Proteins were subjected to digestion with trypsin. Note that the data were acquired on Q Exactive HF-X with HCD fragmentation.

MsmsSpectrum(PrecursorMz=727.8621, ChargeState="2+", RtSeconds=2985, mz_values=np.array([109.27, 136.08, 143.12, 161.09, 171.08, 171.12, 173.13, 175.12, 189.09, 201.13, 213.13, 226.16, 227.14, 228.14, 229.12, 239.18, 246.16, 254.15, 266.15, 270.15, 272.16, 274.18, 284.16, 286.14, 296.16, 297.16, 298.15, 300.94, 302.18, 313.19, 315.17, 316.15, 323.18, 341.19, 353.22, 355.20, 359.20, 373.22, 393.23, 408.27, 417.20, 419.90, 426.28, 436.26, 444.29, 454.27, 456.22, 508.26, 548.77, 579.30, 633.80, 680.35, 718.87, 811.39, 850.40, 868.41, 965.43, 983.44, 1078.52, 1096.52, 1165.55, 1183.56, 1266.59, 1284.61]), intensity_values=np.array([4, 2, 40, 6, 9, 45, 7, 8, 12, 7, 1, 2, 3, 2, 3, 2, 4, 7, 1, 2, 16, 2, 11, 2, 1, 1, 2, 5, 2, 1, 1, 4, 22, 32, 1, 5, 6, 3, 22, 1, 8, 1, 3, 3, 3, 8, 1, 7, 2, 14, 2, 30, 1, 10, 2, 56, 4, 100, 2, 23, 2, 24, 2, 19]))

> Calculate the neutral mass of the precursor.
M = (m/z − 1.00728) × 2 = 1453.710 Da.

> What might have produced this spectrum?
- AVTSIDGMTADFAR, probability 0.99

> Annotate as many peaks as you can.
  143.12 a2
  161.09 TS-28 internal
  171.08 TS-18 internal
  171.12 b2
  173.13 VT-28 internal
  175.12 y1
  189.09 TS internal
  201.13 VT internal
  229.12 ID internal
  246.16 y2
  254.15 b3-18
  272.16 b3
  284.16 TSI-18 internal
  286.14 IDG internal
  298.15 SID-18 internal
  302.18 TSI internal
  316.15 SID internal
  341.19 b4-18
  359.20 b4
  393.23 y3
  417.20 TSID internal
  454.27 b5-18
  508.26 y4
  548.77 y10^2+
  579.30 y5
  633.80 y12-18^2+
  680.35 y6
  811.39 y7
  850.40 y8-18
  868.41 y8
  965.43 y9-18
  983.44 y9
  1078.52 y10-18
  1096.52 y10
  1165.55 y11-18
  1183.56 y11
  1266.59 y12-18
  1284.61 y12

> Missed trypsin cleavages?
Missed sites: 0.